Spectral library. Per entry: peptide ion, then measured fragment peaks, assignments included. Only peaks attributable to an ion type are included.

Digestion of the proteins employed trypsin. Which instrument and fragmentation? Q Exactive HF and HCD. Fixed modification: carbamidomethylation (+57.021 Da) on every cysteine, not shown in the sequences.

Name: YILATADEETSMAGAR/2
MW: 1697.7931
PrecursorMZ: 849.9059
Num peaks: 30
136.076 52 immonium Y
145.097 5 internal-AT-CO
157.133 6 internal-LA-CO
173.092 6 internal-AT
175.119 9 y1
185.129 11 internal-LA
199.181 4 internal-IL-CO
227.176 6 internal-IL
249.160 100 a2
268.165 8 internal-LAT-H2O
277.154 83 b2
286.175 7 internal-LAT
288.117 4 internal-TAD
298.211 3 internal-ILA
303.177 13 y3
374.213 9 y4
390.239 23 b3
461.273 3 b4
505.257 5 y5
592.284 10 y6
693.338 20 y7
822.375 19 y8
951.417 24 y9
1066.447 33 y10
1137.484 31 y11
1238.530 38 y12
1291.554 4 y13-H2O
1309.568 25 y13
1404.641 4 y14-H2O
1422.643 16 y14
ID confidence: 0.99

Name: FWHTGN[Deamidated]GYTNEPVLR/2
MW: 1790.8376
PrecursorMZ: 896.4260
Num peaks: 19
110.072 100 immonium H
120.081 12 immonium F
159.091 6 immonium W
175.119 19 y1
239.114 38 internal-HT
306.161 9 a2
324.146 22 internal-WH
411.162 14 internal-HTGN[Deamidated]
471.213 49 b3
484.323 36 y4
720.846 44 y13-H2O^2
729.851 37 y13^2
828.457 8 y7
887.419 7 prec-H2O^2
1048.542 51 y9
1163.567 14 y10
1220.591 42 y11
1321.639 43 y12
1458.695 6 y13
ID confidence: 0.99

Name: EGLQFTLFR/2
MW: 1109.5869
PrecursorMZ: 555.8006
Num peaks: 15
101.071 40 immonium Q
102.055 24 a1
120.081 41 immonium F
158.092 18 y1-NH3
175.119 100 y1
187.071 30 b2
282.144 23 b3-H2O
299.171 20 internal-GLQ
305.160 18 y2-NH3
322.187 32 y2
435.271 21 y3
536.318 66 y4
683.387 97 y5
794.422 37 y6-NH3
811.449 54 y6
ID confidence: 0.99